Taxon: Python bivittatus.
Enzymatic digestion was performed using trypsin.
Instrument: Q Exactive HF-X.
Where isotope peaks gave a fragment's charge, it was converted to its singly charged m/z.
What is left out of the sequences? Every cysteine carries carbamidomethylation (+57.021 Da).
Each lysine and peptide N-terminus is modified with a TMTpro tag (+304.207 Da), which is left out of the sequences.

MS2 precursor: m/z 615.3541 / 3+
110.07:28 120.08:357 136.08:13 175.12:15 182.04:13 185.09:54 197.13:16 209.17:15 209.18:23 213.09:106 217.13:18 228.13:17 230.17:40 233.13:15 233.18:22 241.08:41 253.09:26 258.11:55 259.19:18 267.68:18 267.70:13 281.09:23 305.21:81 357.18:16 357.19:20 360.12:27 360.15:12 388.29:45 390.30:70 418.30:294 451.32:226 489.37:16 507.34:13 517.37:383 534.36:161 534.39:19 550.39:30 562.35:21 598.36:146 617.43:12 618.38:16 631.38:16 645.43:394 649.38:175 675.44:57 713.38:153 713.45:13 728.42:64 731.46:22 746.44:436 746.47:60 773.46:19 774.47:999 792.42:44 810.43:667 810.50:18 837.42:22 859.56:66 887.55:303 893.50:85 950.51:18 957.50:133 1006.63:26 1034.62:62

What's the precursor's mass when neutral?
In daltons, 1843.040, from (m/z − 1.00728) × 3.

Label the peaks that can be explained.
120.08 (imm F); 185.09 (internal PD-CO); 213.09 (internal PD); 228.13 (internal VQ); 258.11 (internal QE); 305.21 (tag ion); 357.18 (internal VQE); 357.19 (y3 2+); 360.12 (internal PDM[Oxidation]); 360.15 (internal FPD); 390.30 (a1); 418.30 (b1); 451.32 (y1); 489.37 (a2); 517.37 (b2); 534.36 (y2-CH4SO); 598.36 (y2); 617.43 (a3); 645.43 (b3); 649.38 (y3-CH4SO); 713.38 (y3); 746.44 (y4-CH4SO); 746.47 (a4); 774.47 (b4); 792.42 (y4-H2O); 810.43 (y4); 859.56 (a5); 887.55 (b5); 893.50 (y5-CH4SO); 957.50 (y5); 1006.63 (a6); 1034.62 (b6)

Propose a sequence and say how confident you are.
LVQEIFPDM[Oxidation]K, near certain